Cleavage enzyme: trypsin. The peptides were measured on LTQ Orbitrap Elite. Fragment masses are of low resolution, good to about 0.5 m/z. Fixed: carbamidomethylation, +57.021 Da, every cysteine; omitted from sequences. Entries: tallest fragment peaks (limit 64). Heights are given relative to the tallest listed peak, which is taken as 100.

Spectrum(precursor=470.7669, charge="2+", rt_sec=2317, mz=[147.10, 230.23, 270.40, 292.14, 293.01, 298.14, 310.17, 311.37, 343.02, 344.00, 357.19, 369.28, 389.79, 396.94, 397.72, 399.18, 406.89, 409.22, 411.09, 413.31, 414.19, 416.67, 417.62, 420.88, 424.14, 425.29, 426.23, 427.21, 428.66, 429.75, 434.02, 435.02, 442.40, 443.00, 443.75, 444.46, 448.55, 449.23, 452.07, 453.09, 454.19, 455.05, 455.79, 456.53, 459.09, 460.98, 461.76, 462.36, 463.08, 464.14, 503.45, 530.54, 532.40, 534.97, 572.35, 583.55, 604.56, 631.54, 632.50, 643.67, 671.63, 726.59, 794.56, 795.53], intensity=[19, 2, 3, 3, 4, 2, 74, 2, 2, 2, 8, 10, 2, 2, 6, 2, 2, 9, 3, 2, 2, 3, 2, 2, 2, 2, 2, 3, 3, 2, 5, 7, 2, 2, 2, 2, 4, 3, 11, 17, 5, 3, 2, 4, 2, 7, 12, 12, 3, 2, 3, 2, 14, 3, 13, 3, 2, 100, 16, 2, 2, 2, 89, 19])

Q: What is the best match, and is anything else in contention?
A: RIVYVYQ - very strong, 99%

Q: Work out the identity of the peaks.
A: 147.10: y1+, 292.14: y2-H2O+, 310.17: y2+, 369.28: b3+, 409.22: y3+, 461.76: prec-H2O++, 532.40: b4+, 572.35: y4+, 631.54: b5+, 632.50: b5+ isotope, 794.56: b6+, 795.53: b6+ isotope

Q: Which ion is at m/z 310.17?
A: For m/z 310.17, the assignment is y2+: the last 2 residues (YQ), charge 1+.

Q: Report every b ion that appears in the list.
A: b3, b4, b5 and b6.

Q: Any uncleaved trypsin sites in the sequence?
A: Total missed: 1 (after R1).